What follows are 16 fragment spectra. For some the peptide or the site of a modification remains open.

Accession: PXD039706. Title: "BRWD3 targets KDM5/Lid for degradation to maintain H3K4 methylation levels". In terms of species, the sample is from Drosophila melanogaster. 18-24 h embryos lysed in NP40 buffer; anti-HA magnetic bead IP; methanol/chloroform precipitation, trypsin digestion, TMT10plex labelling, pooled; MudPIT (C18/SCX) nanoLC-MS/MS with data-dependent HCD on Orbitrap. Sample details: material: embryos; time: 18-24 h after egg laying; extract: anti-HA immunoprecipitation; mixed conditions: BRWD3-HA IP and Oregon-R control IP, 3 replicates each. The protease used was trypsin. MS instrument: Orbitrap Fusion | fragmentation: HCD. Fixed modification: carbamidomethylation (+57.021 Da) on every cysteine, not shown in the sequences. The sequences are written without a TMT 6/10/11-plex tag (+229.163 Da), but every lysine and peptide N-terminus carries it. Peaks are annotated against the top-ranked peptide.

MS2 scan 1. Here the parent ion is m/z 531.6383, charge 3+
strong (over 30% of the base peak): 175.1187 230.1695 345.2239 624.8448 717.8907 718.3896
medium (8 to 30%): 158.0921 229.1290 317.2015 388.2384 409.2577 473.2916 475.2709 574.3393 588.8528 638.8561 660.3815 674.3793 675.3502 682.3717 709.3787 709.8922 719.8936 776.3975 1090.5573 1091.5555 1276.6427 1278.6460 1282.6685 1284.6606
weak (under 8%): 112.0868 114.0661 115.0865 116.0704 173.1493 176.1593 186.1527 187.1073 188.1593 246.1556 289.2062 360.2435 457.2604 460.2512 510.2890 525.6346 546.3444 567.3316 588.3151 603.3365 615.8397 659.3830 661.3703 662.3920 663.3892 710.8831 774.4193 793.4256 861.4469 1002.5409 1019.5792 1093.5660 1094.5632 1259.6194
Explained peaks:
* 112.09 = immonium R-NH3
* 158.09 = y1-NH3
* 175.12 = y1
* 187.11 = internal-SV
* 229.13 = y2-NH3
* 230.17 = intact tag
* 246.16 = y2
* 289.21 = a1
* 317.20 = b1
* 345.22 = y3
* 360.24 = a2
* 388.24 = b2
* 409.26 = y5 2+
* 457.26 = b3-H2O
* 460.25 = y4
* 473.29 = internal-DK
* 475.27 = b3
* 510.29 = y7 2+
* 525.63 = p-H2O 3+
* 546.34 = a4
* 567.33 = b7 2+
* 574.34 = b4
* 588.32 = internal-DKD
* 603.34 = y9 2+
* 615.84 = b8-H2O 2+
* 624.84 = b8 2+
* 638.86 = y10 2+
* 661.37 = b5
* 674.38 = b9 2+
* 675.35 = internal-SDKD
* 709.89 = b10 2+
* 776.40 = b6
* 1002.54 = y7-NH3
Likeliest peptide: SASVSDKDVAR (almost certain, 99%)
Theoretical neutral mass: 1591.8935 Da | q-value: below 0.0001 | Observed mass: 1591.893 Da

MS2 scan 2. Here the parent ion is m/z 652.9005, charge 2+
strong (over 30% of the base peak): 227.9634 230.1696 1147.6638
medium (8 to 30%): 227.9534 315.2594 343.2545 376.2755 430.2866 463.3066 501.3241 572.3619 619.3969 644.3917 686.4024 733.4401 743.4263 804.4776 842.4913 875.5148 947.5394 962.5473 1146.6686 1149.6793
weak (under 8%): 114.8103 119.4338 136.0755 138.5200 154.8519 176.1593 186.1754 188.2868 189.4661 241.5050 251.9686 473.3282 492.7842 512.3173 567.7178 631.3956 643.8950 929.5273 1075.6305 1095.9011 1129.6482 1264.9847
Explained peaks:
* 230.17 = intact tag
* 315.26 = a1
* 343.25 = b1
* 376.28 = y1
* 430.29 = b2
* 463.31 = y2
* 473.33 = a3
* 501.32 = b3
* 572.36 = b4
* 619.40 = y4
* 643.90 = p-H2O 2+
* 644.39 = p-NH3 2+
* 686.40 = b5
* 733.44 = y5
* 743.43 = b6
* 804.48 = y6
* 842.49 = b7
* 875.51 = y7
* 929.53 = b8
* 962.55 = y8
Likeliest peptide: LSAANGVSK (almost certain, 99%)
Theoretical neutral mass: 1303.7865 Da | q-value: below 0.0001 | Observed mass: 1303.786 Da

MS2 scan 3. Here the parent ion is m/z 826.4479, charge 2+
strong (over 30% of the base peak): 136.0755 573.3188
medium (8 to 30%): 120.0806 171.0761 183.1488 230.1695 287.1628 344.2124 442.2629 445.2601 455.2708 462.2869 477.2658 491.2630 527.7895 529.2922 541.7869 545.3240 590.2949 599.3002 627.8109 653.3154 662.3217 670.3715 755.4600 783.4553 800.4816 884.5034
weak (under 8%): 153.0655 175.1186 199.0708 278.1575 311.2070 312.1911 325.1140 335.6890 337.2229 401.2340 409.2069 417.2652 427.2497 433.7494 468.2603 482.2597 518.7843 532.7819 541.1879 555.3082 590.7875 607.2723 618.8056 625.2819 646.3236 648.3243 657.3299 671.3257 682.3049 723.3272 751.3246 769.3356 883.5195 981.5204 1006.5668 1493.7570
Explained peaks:
* 136.08 = immonium Y
* 175.12 = y1
* 230.17 = intact tag
* 491.26 = y4-NH3
* 618.81 = y11 2+
* 646.32 = b4
* 1006.57 = y9
Likeliest peptide: SVDDLQSVAVYAR (about even, 55%) / another sequence or form (about even, 45%)
Observed mass: 1650.881 Da

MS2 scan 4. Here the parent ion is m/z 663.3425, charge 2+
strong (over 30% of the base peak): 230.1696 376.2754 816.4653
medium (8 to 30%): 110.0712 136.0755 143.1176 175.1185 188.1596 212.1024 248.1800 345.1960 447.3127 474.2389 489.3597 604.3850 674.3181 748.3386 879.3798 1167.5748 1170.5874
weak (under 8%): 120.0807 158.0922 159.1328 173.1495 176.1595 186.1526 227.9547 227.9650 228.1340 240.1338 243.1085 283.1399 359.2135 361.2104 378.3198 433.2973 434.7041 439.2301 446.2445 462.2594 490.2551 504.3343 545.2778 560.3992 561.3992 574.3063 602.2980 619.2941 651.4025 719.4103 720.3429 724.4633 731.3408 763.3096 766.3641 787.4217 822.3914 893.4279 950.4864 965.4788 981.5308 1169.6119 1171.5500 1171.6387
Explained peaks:
* 230.17 = intact tag
* 345.20 = y4-H2O 2+
* 361.21 = b1
* 376.28 = y1
* 447.31 = y2
* 462.26 = a2
* 474.24 = y6-H2O 2+
* 490.26 = b2
* 619.29 = b3
* 720.34 = a4
* 748.34 = b4
* 879.38 = b5
* 965.48 = y6
Likeliest peptide: MEEEMAK (highly likely, 90%)
Theoretical neutral mass: 1324.6773 Da | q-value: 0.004 | Observed mass: 1324.670 Da

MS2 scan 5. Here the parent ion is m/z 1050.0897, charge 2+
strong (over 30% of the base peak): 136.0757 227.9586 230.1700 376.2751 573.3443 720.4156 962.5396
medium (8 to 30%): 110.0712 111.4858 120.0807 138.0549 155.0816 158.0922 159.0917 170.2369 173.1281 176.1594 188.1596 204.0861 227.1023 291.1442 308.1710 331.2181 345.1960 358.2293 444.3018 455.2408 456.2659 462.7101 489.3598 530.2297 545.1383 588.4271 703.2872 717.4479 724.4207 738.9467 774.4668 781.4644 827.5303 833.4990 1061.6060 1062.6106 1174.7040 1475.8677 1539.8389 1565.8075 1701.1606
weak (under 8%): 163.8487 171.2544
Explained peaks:
* 120.08 = immonium F
* 136.08 = immonium Y
* 230.17 = intact tag
* 331.22 = b1
* 376.28 = y1
* 444.30 = b2
* 489.36 = y2
* 573.34 = b3
* 720.42 = b4
* 781.46 = y4
* 833.50 = b5
* 962.54 = b6
* 1061.61 = b7
Likeliest peptide: TLEFIEVQEEYIK (almost certain, 99%)
Theoretical neutral mass: 2098.1604 Da | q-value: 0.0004 | Observed mass: 2098.165 Da

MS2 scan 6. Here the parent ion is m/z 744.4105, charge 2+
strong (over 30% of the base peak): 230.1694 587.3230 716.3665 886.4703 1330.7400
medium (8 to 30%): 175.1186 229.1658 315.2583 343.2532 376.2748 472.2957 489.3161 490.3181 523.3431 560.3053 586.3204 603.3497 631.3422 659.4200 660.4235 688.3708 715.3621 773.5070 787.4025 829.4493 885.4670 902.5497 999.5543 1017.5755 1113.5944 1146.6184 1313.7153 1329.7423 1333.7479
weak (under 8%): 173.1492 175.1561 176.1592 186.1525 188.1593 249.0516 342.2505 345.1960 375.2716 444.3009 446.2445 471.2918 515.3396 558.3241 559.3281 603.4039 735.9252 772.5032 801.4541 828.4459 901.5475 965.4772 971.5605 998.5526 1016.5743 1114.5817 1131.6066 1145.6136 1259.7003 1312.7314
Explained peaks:
* 230.17 = intact tag
* 345.20 = b1
* 376.27 = y1
* 446.24 = b2
* 523.34 = y2
* 559.33 = b3
* 965.48 = b6
Likeliest peptide: DTLYQDFK (highly likely, 90%)
Theoretical neutral mass: 1486.8073 Da | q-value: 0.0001 | Observed mass: 1486.806 Da

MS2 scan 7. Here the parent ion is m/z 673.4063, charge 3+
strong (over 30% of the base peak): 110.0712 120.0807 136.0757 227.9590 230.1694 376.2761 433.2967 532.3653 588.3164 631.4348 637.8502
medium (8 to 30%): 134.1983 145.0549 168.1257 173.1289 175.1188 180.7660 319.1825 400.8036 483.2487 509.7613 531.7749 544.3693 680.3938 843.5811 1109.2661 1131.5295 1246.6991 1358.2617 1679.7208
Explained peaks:
* 136.08 = immonium Y
* 230.17 = intact tag
* 376.28 = y1
* 433.30 = y2
* 483.25 = b6 2+
* 531.77 = b7 2+
* 532.37 = y3
* 588.32 = b8 2+
* 631.43 = y4
* 637.85 = b9 2+
* 843.58 = y6
Likeliest peptide: YREEGTPLVLVVGK (almost certain, 99%)
Theoretical neutral mass: 2017.1978 Da | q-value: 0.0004 | Observed mass: 2017.197 Da

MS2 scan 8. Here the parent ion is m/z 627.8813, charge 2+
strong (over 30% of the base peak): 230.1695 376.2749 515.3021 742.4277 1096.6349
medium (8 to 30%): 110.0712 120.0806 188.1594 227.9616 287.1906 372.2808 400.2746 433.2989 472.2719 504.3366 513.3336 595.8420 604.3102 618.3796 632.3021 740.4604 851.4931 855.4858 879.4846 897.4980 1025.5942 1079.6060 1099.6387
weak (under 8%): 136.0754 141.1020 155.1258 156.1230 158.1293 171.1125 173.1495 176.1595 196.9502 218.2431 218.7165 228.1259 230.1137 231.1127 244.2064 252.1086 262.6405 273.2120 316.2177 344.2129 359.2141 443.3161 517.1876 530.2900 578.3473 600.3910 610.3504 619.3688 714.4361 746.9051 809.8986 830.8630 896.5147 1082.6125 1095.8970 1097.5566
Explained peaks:
* 110.07 = immonium H
* 230.17 = intact tag
* 287.19 = b1
* 372.28 = a2
* 376.27 = y1
* 400.27 = b2
* 513.33 = y2
* 515.30 = b3
* 610.35 = y3-NH3
* 619.37 = p-NH3 2+
* 714.44 = a5
* 740.46 = y4
* 742.43 = b5
* 851.49 = a6
* 855.49 = y5
* 879.48 = b6
Likeliest peptide: GIDINHK (highly likely, 95%)
Theoretical neutral mass: 1253.7498 Da | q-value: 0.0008 | Observed mass: 1253.748 Da

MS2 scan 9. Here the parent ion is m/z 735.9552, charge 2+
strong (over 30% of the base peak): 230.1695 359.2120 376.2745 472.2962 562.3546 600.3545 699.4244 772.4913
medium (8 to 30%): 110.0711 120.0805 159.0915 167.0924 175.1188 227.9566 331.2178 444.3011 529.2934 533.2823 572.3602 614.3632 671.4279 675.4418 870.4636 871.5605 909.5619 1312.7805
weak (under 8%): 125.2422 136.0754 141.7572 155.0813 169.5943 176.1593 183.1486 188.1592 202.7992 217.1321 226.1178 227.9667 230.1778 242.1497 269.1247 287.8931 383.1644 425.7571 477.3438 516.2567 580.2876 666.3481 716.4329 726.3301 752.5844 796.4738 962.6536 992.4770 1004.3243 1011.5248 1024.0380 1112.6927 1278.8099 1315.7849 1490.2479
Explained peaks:
* 159.09 = immonium W
* 230.17 = intact tag
* 242.15 = internal-IQ
* 331.22 = a1
* 359.21 = b1
* 376.27 = y1
* 444.30 = a2
* 472.30 = b2
* 562.35 = y2
* 572.36 = a3
* 600.35 = b3
* 671.43 = a4
* 675.44 = y3
* 699.42 = b4
* 772.49 = y4
* 796.47 = b5
* 871.56 = y5
* 909.56 = b6
* 1112.69 = y7
Likeliest peptide: EIQVPIWK (almost certain, 99%)
Theoretical neutral mass: 1469.9012 Da | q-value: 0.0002 | Observed mass: 1469.896 Da

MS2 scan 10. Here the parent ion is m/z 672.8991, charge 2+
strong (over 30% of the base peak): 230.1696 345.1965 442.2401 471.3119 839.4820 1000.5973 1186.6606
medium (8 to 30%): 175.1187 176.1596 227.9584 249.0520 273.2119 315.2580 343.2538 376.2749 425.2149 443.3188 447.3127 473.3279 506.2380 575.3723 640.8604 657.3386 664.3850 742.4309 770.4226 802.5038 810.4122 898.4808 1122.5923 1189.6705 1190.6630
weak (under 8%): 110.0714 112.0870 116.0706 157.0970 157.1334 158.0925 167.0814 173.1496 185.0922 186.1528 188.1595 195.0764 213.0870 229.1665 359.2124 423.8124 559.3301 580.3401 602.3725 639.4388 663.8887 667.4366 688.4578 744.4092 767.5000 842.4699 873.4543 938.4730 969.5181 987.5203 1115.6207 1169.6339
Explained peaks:
* 230.17 = intact tag
* 345.20 = b1
* 376.27 = y1
* 447.31 = y2
* 575.37 = y3
* 657.34 = b4
* 663.89 = p-H2O 2+
* 664.39 = p-NH3 2+
* 688.46 = y4
* 742.43 = a5
* 770.42 = b5
* 802.50 = y5
* 898.48 = b6
* 969.52 = b7
* 1000.60 = y7
Likeliest peptide: DPTNLQAK (almost certain, 99%)
Theoretical neutral mass: 1343.7815 Da | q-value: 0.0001 | Observed mass: 1343.784 Da

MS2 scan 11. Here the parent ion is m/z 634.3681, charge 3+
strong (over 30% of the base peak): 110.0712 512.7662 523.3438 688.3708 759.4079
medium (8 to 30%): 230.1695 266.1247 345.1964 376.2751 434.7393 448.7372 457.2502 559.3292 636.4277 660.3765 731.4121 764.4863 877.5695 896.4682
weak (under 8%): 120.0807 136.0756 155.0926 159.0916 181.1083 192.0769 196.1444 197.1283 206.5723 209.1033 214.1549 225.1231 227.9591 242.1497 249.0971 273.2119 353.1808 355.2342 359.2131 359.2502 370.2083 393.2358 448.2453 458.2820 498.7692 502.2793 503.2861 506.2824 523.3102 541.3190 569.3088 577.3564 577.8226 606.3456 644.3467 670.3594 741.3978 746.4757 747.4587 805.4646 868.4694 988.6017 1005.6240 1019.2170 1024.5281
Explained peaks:
* 110.07 = immonium H
* 120.08 = immonium F
* 181.11 = internal-AH-CO
* 209.10 = internal-AH
* 214.15 = internal-QL-CO
* 230.17 = intact tag
* 242.15 = internal-QL
* 266.12 = internal-HQ
* 345.20 = b1
* 355.23 = internal-LQL
* 359.25 = y1-NH3
* 370.21 = internal-QLQ
* 376.28 = y1
* 448.74 = b6 2+
* 458.28 = b2
* 512.77 = b7 2+
* 523.34 = y2
* 541.32 = b3-H2O
* 559.33 = b3
* 569.31 = b8 2+
* 636.43 = y3
* 660.38 = a4
* 670.36 = b4-H2O
* 688.37 = b4
* 731.41 = a5
* 741.40 = b5-H2O
* 746.48 = y4-H2O
* 747.46 = y4-NH3
* 759.41 = b5
* 764.49 = y4
* 868.47 = a6
* 877.57 = y5
* 896.47 = b6
* 988.60 = y6-NH3
* 1005.62 = y6
* 1024.53 = b7
Likeliest peptide: DLTEAHQLQLFK (almost certain, 99%)
Theoretical neutral mass: 1900.0824 Da | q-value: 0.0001 | Observed mass: 1900.082 Da

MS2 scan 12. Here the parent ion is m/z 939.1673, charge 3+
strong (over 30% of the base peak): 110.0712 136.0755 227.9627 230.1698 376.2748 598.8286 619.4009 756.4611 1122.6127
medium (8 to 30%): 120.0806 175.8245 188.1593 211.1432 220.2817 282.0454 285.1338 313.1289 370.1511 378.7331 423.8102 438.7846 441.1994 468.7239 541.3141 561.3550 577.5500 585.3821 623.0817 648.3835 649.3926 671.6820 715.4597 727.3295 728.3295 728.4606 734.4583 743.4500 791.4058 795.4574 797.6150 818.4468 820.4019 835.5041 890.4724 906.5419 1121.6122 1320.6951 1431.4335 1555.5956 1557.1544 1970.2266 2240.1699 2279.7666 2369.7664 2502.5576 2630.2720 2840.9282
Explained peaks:
* 110.07 = immonium H
* 136.08 = immonium Y
* 230.17 = intact tag
* 376.27 = y1
* 378.73 = b4 2+
* 441.20 = internal-PLDD
* 541.31 = b7 2+
* 561.36 = y3
* 598.83 = b8 2+
* 619.40 = b3
* 728.46 = a4
* 756.46 = b4
* 791.41 = y5
* 835.50 = b5-H2O
* 890.47 = y6
Likeliest peptide: LIYHPLDDPLLDYQVDDGQK (highly likely, 90%)
Theoretical neutral mass: 2814.4846 Da | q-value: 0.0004 | Observed mass: 2814.480 Da

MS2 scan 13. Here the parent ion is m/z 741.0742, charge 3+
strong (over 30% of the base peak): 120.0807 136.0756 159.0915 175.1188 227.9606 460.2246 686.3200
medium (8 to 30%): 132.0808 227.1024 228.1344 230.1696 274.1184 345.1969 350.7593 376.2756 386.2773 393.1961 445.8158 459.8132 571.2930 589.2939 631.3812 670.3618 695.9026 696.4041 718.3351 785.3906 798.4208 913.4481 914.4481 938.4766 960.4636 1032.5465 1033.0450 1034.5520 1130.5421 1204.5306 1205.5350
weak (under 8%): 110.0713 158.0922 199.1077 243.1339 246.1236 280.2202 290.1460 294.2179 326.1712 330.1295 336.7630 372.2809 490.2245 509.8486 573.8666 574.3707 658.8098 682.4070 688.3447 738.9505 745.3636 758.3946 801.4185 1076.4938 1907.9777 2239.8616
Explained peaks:
* 120.08 = immonium F
* 158.09 = y1-NH3
* 175.12 = y1
* 230.17 = intact tag
* 290.15 = y2
* 294.22 = b1 2+
* 350.76 = b2 2+
* 386.28 = b3 2+
* 459.81 = b4 2+
* 490.22 = y4
* 573.87 = b6 2+
* 574.37 = b6 2+ isotope
* 589.29 = y5
* 631.38 = b7 2+
* 695.90 = b8 2+
* 696.40 = b8 2+ isotope
* 718.34 = y6
* 960.46 = y8
* 1204.53 = y10
Likeliest peptide: KLAFVEDELEVAEDR (almost certain, 99%)
Theoretical neutral mass: 2220.2044 Da | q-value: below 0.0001 | Observed mass: 2220.201 Da

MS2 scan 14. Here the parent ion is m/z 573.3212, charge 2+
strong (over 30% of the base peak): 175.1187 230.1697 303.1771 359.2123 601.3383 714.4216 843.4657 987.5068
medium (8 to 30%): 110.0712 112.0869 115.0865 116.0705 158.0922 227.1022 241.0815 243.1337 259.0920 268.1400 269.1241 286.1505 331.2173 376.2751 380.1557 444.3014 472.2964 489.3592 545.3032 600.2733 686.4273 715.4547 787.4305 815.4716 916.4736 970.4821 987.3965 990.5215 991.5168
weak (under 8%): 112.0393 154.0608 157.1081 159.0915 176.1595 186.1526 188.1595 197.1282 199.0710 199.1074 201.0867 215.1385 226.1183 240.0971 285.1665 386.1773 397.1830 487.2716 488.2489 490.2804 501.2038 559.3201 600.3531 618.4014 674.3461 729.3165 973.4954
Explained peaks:
* 112.09 = immonium R-NH3
* 157.11 = y1-H2O
* 158.09 = y1-NH3
* 175.12 = y1
* 215.14 = internal-LE-CO
* 230.17 = intact tag
* 243.13 = internal-LE
* 285.17 = y2-H2O
* 286.15 = y2-NH3
* 303.18 = y2
* 331.22 = a1
* 359.21 = b1
* 444.30 = a2
* 472.30 = b2
* 545.30 = y4
* 601.34 = b3
* 674.35 = y5
* 686.43 = a4
* 714.42 = b4
* 787.43 = y6
* 815.47 = a5
* 843.47 = b5
Likeliest peptide: ELEIEQR (almost certain, 98%)
Theoretical neutral mass: 1144.6291 Da | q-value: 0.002 | Observed mass: 1144.628 Da

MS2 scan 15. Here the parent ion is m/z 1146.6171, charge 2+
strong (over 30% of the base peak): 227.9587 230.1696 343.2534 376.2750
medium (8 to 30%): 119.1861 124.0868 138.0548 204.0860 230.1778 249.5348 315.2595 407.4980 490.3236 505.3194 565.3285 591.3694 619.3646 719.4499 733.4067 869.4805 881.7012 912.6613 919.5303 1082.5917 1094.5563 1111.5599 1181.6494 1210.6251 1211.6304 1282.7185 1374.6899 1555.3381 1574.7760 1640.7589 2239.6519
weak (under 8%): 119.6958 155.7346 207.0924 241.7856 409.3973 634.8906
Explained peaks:
* 230.17 = intact tag
* 315.26 = a1
* 343.25 = b1
* 376.28 = y1
* 490.32 = b2
* 505.32 = y2
* 591.37 = a3
* 619.36 = b3
* 719.45 = y4
* 733.41 = b5
* 919.53 = y6
* 1082.59 = y7
* 1111.56 = b8
* 1181.65 = y8
* 1210.63 = b9
* 1211.63 = b9 isotope
* 1282.72 = y9
Likeliest peptide: LFEGGYNTVYAETLEK (almost certain, 99%)
Theoretical neutral mass: 2291.2091 Da | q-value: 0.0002 | Observed mass: 2291.220 Da

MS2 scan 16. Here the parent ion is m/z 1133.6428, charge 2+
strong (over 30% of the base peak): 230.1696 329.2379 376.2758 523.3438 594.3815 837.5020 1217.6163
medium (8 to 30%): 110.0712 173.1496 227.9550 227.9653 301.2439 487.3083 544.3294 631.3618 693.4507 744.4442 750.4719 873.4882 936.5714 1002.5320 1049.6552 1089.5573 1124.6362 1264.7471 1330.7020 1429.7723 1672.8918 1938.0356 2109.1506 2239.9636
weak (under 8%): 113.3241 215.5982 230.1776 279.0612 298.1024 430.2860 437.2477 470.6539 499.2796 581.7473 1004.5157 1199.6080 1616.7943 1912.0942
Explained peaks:
* 230.17 = intact tag
* 301.24 = a1
* 329.24 = b1
* 376.28 = y1
* 430.29 = b2
* 487.31 = b3
* 523.34 = y2
* 544.33 = b4
* 594.38 = y3
* 631.36 = b5
* 693.45 = y4
* 744.44 = b6
* 750.47 = y5
* 837.50 = y6
* 873.49 = b7
* 936.57 = y7
* 1002.53 = b8
* 1049.66 = y8
* 1089.56 = b9
* 1124.64 = p-H2O 2+
* 1199.61 = b10-H2O
* 1217.62 = b10
* 1264.75 = y10
* 1330.70 = b11
* 1429.77 = b12
* 1672.89 = b15
* 1938.04 = y17
Likeliest peptide: VTGGSLEESQLVSGVAFK (almost certain, 99%)
Theoretical neutral mass: 2265.2622 Da | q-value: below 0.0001 | Observed mass: 2265.271 Da